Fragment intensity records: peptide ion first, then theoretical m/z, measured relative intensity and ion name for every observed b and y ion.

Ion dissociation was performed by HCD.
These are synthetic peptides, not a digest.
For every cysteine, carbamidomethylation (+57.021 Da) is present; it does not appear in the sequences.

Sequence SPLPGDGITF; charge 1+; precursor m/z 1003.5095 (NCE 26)
185.092 [12] "b2"
267.134 [6] "y2"
298.176 [30] "b3"
395.229 [18] "b4"
437.239 [2] "y4"
452.250 [19] "b5"
552.266 [2] "y5"
567.277 [85] "b6"
609.288 [4] "y6"
624.299 [36] "b7"
706.341 [999] "y7"
737.383 [253] "b8"
819.425 [110] "y8"
838.430 [95] "b9"
916.477 [17] "y9"

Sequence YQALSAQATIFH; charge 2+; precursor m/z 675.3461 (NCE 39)
156.077 [748] "y1"
292.129 [999] "b2"
303.145 [555] "y2"
358.690 [2] "y6^2"
363.166 [386] "b3"
416.229 [93] "y3"
476.250 [5] "b4"
517.277 [69] "y4"
563.282 [3] "b5"
588.314 [47] "y5"
634.320 [2] "b6"
716.373 [12] "y6"
787.410 [20] "y7"
874.442 [38] "y8"
987.526 [13] "y9"
1058.563 [23] "y10"

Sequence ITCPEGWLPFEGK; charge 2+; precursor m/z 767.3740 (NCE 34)
147.113 [37] "y1"
204.134 [146] "y2"
215.139 [55] "b2"
333.177 [130] "y3"
375.170 [26] "b3"
472.222 [4] "b4"
480.245 [90] "y4"
577.298 [999] "y5"
580.293 [75] "y10^2"
660.308 [43] "y11^2"
690.382 [175] "y6"
844.366 [15] "b7"
876.461 [38] "y7"
933.483 [151] "y8"
957.450 [12] "b8"
1062.526 [67] "y9"
1159.578 [239] "y10"
1319.609 [25] "y11"

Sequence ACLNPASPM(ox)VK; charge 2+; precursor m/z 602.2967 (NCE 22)
147.113 [31] "y1"
232.075 [476] "b2"
345.159 [205] "b3"
373.199 [67] "y7^2"
430.221 [43] "y8^2"
459.202 [359] "b4"
486.763 [45] "y9^2"
490.269 [191] "y4"
556.255 [23] "b5"
566.778 [49] "y10^2"
577.301 [97] "y5"
627.292 [35] "b6"
648.339 [32] "y6"
714.324 [47] "b7"
745.391 [999] "y7"
859.434 [411] "y8"
972.518 [297] "y9"
1057.480 [21] "b10"